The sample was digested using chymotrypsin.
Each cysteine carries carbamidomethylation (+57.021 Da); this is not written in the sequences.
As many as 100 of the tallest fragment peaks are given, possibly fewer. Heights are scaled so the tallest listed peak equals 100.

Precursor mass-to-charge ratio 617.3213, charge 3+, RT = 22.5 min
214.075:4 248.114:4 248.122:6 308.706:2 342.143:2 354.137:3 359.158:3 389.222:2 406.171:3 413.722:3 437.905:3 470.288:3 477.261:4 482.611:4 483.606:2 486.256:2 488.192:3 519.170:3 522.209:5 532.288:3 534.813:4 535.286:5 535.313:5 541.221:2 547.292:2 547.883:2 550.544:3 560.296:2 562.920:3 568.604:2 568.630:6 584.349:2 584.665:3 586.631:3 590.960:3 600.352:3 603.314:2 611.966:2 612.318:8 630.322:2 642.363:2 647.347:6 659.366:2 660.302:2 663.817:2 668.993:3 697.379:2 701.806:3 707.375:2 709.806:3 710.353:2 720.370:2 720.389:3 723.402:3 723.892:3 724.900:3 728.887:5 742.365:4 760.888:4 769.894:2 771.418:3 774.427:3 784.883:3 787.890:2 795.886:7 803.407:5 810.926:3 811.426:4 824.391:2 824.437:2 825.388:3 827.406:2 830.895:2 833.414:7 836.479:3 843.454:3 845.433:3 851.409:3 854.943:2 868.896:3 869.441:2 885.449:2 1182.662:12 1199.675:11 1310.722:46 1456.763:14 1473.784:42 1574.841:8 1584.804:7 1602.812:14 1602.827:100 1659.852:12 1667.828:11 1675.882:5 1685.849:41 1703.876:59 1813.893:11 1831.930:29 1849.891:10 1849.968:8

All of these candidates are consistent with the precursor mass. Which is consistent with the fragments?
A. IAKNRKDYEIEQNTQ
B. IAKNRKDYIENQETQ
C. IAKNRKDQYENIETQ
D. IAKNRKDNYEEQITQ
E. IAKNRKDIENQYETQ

The answer is E.

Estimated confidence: 0.98
Peaks accounted for: y(2) +TQ at 248.122; y(13)^2+ at 833.414; b(8)^2+ at 470.288; b(9)^2+ +E at 534.813; b(10) +N at 1182.662; b(11) +Q at 1310.722; b(12) +Y at 1473.784; b(13) +E at 1602.827; b(14) +T at 1703.876; y(3)-H2O at 359.158; b(11)-NH3^2+ at 647.347; b(12)-NH3 at 1456.763; b(12)-NH3^2+ at 728.887; b(13)-H2O at 1584.804; a(13) at 1574.841; a(14) at 1675.882; internal NQY at 406.171; internal KDIE at 486.256; b(9)^2+ isotope at 535.313